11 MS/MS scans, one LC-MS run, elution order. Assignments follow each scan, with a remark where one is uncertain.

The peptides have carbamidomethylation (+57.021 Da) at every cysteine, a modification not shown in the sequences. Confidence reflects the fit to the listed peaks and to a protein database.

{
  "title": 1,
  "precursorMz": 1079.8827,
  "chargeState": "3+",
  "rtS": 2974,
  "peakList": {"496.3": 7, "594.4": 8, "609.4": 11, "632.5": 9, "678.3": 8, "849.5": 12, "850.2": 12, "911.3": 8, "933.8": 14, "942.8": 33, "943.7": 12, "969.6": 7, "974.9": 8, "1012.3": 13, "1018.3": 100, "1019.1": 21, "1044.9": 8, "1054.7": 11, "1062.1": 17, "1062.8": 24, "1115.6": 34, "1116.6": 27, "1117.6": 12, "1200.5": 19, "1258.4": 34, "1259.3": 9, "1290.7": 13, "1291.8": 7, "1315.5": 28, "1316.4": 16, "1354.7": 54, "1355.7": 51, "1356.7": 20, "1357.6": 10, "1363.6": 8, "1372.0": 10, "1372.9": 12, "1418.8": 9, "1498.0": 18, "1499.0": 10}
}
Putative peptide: ADPVLLNN[Deamidated]HSN[Deamidated]LKPAPTVPAAPSSPDATSEPK [tentative]; or ADPVLLN[Deamidated]NHSN[Deamidated]LKPAPTVPAAPSSPDATSEPK [speculative]; or ADPVLLN[Deamidated]N[Deamidated]HSNLKPAPTVPAAPSSPDATSEPK [speculative]
From protein: Cell cycle exit and neuronal differentiation protein 1 (Cend1, Q9JKC6)
Residues: 67-98
Organism: Mus musculus
Explained peaks for the first candidate: b5 at 496.3 | b6 at 609.4 | y6 at 632.5 | b18++ at 942.8 | y20++ at 974.9 | y10 or y30+++ at 1018.3 | b21++ at 1062.1 | y11 at 1115.6 | y11 iso1 at 1116.6 | y24++ at 1200.5 | y25++ at 1258.4 | b12 at 1290.7 | b12 iso1 at 1291.8 | y26++ at 1315.5 | y14 at 1354.7 | y14 iso1 at 1355.7 | y27++ at 1372.0 | b13 at 1418.8 | b30++ at 1498.0

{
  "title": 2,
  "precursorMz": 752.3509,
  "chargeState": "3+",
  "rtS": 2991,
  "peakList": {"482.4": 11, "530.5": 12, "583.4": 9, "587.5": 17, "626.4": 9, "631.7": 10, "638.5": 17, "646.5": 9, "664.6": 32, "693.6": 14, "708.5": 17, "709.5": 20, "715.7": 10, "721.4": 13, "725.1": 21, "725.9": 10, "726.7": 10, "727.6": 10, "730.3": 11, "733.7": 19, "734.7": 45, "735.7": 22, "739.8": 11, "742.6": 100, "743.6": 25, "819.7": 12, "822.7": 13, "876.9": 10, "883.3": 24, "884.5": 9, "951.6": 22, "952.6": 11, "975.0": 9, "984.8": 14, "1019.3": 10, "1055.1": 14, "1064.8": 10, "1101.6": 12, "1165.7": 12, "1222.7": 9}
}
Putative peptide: MDQDKDDQ[Deamidated]ITLEEFKEAAK [fair]; or MDQ[Deamidated]DKDDQITLEEFKEAAK [speculative]
From protein: Hippocalcin-like protein 4 (Hpcal4, Q8BGZ1)
Residues: 158-176
Organism: Mus musculus
Explained peaks for the first candidate: y10++ at 583.4 | b10-H2O++ at 587.5 | y17-H2O+++ at 664.6 | y6 at 693.6 | b6 at 733.7 | y14++ at 819.7 | y7 at 822.7 | y8 at 951.6 | y8 iso1 at 952.6 | b18++ at 1055.1 | y9 at 1064.8 | y10 at 1165.7

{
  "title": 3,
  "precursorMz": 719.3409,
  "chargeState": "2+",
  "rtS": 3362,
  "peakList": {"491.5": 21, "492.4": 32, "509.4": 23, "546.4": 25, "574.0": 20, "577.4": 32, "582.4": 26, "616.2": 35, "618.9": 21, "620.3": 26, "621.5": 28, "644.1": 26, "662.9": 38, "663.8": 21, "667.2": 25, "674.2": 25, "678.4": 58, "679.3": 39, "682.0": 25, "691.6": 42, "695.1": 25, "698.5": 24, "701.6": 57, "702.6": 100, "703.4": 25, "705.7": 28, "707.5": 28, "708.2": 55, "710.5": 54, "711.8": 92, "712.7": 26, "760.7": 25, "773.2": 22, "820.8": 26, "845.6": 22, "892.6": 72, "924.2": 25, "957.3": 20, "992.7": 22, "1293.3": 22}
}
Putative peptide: unidentified

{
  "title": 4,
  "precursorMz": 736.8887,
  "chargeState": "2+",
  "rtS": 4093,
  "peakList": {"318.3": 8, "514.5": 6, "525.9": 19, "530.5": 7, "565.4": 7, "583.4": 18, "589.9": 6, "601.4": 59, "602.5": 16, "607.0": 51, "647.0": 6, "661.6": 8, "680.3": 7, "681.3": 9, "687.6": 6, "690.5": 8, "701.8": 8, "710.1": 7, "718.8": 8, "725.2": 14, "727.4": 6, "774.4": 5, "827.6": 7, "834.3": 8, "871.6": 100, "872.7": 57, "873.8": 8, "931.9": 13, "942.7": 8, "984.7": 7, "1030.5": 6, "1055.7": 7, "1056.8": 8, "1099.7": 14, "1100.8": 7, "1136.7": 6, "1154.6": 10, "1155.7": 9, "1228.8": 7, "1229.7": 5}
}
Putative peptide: GSVEDIPIMLVGNK as its M+1 isotope [good]
Molecular formula: C64H110N16O21S
Calculated monoisotopic mass: 1470.7752 Da
From protein: GTP-binding protein Di-Ras1 (Diras1, Q91Z61)
Residues: 109-122
Organism: Mus musculus
Explained peaks: y3 at 318.3 | y5 at 530.5 | b6-H2O at 583.4 | b6 at 601.4 | b6 iso1 at 602.5 | y6 at 661.6 | b7-H2O at 680.3 | y8 at 871.6 | y8 iso1 at 872.7 | b9 at 942.7 | y9 at 984.7 | b10 at 1055.7 | y10 at 1099.7 | y10 iso1 at 1100.8 | b11-H2O at 1136.7 | b11 at 1154.6 | b11 iso1 at 1155.7 | y11 at 1228.8 | y11 iso1 at 1229.7

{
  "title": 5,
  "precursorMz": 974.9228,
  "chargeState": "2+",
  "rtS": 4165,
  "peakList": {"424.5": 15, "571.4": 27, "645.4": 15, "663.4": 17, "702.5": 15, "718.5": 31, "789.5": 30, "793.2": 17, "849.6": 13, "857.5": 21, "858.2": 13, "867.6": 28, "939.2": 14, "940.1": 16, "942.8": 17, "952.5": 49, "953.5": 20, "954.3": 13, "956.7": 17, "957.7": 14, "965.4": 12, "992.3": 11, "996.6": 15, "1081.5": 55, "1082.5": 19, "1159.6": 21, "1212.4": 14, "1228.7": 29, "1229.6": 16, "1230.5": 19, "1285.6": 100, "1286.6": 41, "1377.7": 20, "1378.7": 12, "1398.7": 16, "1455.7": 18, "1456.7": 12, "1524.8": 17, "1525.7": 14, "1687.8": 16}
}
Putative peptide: SFEEGLGFEYAM[Oxidation]FYNK as its M+1 isotope [firm]
Molecular formula: C91H122N18O28S
Calculated monoisotopic mass: 1946.8397 Da
From protein: Acyl-coenzyme A thioesterase THEM4 (Them4, Q3UUI3)
Residues: 105-120
Organism: Mus musculus
Explained peaks: y3 at 424.5 | y4 at 571.4 | b6-H2O at 645.4 | b6 at 663.4 | b7-H2O at 702.5 | y5 at 718.5 | y6 at 789.5 | y13++ at 793.2 | y14++ at 857.5 | b8 at 867.6 | y7 at 952.5 | y7 iso1 at 953.5 | precursor-H2O++ at 965.4 | b9 at 996.6 | y8 at 1081.5 | y8 iso1 at 1082.5 | b10 at 1159.6 | y9 at 1228.7 | y9 iso1 at 1229.6 | b11 at 1230.5 | y10 at 1285.6 | y10 iso1 at 1286.6 | b12 at 1377.7 | b12 iso1 at 1378.7 | y11 at 1398.7 | y12 at 1455.7 | y12 iso1 at 1456.7 | b13 at 1524.8 | b13 iso1 at 1525.7 | b14 at 1687.8

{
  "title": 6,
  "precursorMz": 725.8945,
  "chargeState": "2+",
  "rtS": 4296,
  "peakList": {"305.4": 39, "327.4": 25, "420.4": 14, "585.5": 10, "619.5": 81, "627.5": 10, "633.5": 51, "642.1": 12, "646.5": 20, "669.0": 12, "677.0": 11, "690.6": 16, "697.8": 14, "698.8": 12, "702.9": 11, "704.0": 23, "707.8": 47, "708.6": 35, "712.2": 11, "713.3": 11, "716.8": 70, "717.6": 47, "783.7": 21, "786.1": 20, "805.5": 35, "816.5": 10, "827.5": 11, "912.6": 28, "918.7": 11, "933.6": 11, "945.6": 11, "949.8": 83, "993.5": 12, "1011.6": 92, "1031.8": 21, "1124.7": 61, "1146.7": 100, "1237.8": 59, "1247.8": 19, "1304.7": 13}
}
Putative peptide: NVLIVEDIIDTGK, carrying a sodium ion in place of a proton (+21.982 Da) at an undetermined site [good]
From protein: Hypoxanthine-guanine phosphoribosyltransferase (Hprt1, P00493)
Residues: 129-141
Organism: Mus musculus
Explained peaks: y3 at 305.4 | b3 at 327.4 | y4 at 420.4 | y11++ at 619.5 | y6 at 646.5 | y12++ at 669.0 | b6 at 690.6 | precursor-H2O++ at 716.8 | b7 at 805.5 | y8 at 912.6 | b8 at 918.7 | y9-H2O at 993.5 | y9 at 1011.6 | b9 at 1031.8 | y10 at 1124.7 | b10 at 1146.7 | y11 at 1237.8 | b11 at 1247.8 | b12 at 1304.7

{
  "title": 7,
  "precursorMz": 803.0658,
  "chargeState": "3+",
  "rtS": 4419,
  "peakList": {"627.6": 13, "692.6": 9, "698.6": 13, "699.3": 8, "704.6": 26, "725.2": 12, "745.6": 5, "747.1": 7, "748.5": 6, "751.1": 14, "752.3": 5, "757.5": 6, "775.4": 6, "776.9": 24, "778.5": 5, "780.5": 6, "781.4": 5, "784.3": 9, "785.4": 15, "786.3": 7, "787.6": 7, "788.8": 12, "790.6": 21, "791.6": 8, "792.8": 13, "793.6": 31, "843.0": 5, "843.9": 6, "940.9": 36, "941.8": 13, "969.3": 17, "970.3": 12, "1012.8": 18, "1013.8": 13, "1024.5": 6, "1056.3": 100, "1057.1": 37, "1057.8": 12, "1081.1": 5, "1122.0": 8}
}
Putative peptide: YMSSGPVVAM[Oxidation]VWQGLDVVHASR as its M+2 isotope [fair]; or YMSSGPVVAM[Oxidation]VWQ[Deamidated]GLDVVHASR as its M+1 isotope [speculative]
From protein: Nucleoside diphosphate kinase 3 (Nme3, Q9WV85)
Residues: 84-105
Organism: Mus musculus
Explained peaks for the first candidate: y17+++ at 627.6 | y20+++ at 704.6 | y13++ at 757.5 | y14++ at 792.8 | y17++ at 940.9 | y18++ at 969.3 | y19++ at 1012.8 | y20++ at 1056.3 | y21++ at 1122.0

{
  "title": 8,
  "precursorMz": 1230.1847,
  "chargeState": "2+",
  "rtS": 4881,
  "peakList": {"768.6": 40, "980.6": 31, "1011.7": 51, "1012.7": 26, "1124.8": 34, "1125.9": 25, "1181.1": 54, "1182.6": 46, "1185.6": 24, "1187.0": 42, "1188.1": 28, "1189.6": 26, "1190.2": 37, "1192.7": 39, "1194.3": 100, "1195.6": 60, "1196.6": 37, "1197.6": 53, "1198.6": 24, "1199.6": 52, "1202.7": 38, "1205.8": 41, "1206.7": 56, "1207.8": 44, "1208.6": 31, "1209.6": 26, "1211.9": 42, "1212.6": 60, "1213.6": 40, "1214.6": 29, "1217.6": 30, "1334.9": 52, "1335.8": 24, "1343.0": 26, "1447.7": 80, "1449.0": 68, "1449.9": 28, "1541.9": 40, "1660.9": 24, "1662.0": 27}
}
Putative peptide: KGTVLLADNVIVPGTPDFLAYVR as its M+1 isotope [tentative]; or KGTVLLADN[Deamidated]VIVPGTPDFLAYVR [speculative]
Explained peaks for the first candidate: y6 at 768.6 | y8 at 980.6 | b10 at 1011.7 | b10 iso1 at 1012.7 | b11 at 1124.8 | b11 iso1 at 1125.9 | b12-H2O at 1205.8 | y12 at 1334.9 | y12 iso1 at 1335.8 | y13 at 1447.7 | y15 at 1660.9 | y15 iso1 at 1662.0

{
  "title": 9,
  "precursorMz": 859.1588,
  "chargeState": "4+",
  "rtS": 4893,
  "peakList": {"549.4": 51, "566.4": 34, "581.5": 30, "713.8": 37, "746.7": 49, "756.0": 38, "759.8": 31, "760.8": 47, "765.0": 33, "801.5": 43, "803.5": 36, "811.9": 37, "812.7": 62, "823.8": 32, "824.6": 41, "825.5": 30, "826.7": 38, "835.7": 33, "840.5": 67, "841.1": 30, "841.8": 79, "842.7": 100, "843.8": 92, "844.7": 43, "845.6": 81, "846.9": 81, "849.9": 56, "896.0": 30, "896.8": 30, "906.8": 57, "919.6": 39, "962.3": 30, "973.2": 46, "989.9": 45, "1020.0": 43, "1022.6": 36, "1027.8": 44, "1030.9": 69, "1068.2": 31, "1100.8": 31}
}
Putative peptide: HILANFNNYQFFIGENMNPDGM[Oxidation]VALLDYR as its M+1 isotope [speculative]; or HILANFNNYQFFIGENM[Oxidation]NPDGMVALLDYR as its M+1 isotope [speculative]; or HILANFNNYQFFIGEN[Deamidated]MNPDGM[Oxidation]VALLDYR [speculative]
Explained peaks for the first candidate: b5 at 549.4 | y4 at 566.4 | y14++ at 812.7 | b14++ at 840.5 | b15-H2O++ at 896.0 | b16++ or y17++ at 962.3 | b17++ at 1027.8

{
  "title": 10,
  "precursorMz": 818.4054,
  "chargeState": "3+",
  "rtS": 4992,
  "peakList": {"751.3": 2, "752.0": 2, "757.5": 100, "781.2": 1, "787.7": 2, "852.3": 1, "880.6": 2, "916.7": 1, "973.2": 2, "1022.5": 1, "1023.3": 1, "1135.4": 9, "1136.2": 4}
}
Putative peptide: LAPEVLEDLVQNTEFSEQELK with a sodium ion in place of a proton (+21.982 Da) (unlocalised) [tentative]
Explained peaks: y19++ at 1135.4

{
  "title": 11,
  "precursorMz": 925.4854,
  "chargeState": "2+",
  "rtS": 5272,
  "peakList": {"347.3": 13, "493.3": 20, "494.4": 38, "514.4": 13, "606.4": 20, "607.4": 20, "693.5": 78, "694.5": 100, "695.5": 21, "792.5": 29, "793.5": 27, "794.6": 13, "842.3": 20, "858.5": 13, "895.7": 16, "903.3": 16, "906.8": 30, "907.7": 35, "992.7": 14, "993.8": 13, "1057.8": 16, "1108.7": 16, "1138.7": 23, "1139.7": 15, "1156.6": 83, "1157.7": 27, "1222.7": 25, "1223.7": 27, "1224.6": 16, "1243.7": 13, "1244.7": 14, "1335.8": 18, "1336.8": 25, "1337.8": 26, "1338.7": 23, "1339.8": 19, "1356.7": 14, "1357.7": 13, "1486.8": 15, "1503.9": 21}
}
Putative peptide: ATDLLLDDSLVSLFGN[Deamidated]R [good]; or ATDLLLDDSLVSLFGNR[Deamidated] [speculative]
Molecular formula: C81H132N20O29
Calculated monoisotopic mass: 1848.9469 Da
Precursor mass error: +5.0 ppm
From protein: Peroxiredoxin-5, mitochondrial (Prdx5, P99029)
Residues: 156-172
Organism: Mus musculus
Explained peaks for the first candidate: y3 at 347.3 | y4 at 494.4 | b5 at 514.4 | y5 at 607.4 | y6 at 694.5 | y6 iso1 at 695.5 | y7 at 793.5 | y7 iso1 at 794.6 | y8 at 906.8 | y10 at 1108.7 | b11-H2O at 1138.7 | b11-H2O iso1 at 1139.7 | b11 at 1156.6 | b11 iso1 at 1157.7 | y11 at 1223.7 | y11 iso1 at 1224.6 | b12 at 1243.7 | y12 at 1336.8 | y12 iso1 at 1337.8 | b14 at 1503.9

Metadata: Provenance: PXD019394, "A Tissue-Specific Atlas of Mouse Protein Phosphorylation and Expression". Material from Mus musculus was analysed. The sample: run type: fraction series; material: brain; extract: whole proteome, in-gel tryptic digest; fraction: 11. The protease here was trypsin. Acquisition details: instrument LTQ Orbitrap, fragmentation CID. Low-resolution MS/MS; allow 0.5 m/z on fragment masses.